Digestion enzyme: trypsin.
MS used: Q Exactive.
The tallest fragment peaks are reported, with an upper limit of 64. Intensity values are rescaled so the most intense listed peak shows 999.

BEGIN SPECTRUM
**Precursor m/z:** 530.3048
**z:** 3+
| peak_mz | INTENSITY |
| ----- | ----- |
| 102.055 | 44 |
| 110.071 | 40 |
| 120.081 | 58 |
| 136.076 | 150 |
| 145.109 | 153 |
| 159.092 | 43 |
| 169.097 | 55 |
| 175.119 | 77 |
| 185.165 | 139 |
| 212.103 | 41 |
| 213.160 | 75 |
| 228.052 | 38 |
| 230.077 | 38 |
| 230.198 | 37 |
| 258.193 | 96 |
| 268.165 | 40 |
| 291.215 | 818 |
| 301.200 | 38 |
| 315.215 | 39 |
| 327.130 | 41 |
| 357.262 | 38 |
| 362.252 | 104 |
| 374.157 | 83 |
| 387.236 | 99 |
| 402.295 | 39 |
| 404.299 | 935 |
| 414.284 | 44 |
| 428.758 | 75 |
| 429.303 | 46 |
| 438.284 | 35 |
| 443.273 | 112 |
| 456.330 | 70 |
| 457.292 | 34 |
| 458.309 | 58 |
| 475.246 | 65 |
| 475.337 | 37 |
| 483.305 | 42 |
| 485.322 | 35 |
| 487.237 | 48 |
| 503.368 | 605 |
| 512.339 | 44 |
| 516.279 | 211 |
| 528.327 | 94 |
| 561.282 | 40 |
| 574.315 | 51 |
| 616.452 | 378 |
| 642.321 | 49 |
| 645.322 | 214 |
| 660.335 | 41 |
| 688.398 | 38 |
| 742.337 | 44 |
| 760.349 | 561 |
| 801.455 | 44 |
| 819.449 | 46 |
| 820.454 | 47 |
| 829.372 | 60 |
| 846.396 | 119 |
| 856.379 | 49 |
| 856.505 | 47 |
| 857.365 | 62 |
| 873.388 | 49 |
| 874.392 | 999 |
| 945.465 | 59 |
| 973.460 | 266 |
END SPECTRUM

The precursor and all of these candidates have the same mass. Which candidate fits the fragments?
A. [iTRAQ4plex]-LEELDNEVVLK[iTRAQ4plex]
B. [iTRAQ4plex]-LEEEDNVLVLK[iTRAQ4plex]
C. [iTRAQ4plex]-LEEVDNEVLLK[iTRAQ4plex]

B
Matched b and y ions stand at 6 for A, 11 for B and 7 for C.

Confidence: secure, 99%
Marked peaks: y1 = 291.215, y2 = 404.299, y3 = 503.368, y4 = 616.452, b1 = 258.193, b2 = 387.236, b3 = 516.279, b4 = 645.322, b5 = 760.349, b6 = 874.392, b7 = 973.460, b5-H2O = 742.337, b6-H2O = 856.379, b6-NH3 = 857.365, a1 = 230.198, a6 = 846.396, a7 = 945.465, internal VL-CO = 185.165, internal VL = 213.160, internal DN = 230.077, immonium E = 102.055, tag ion = 145.109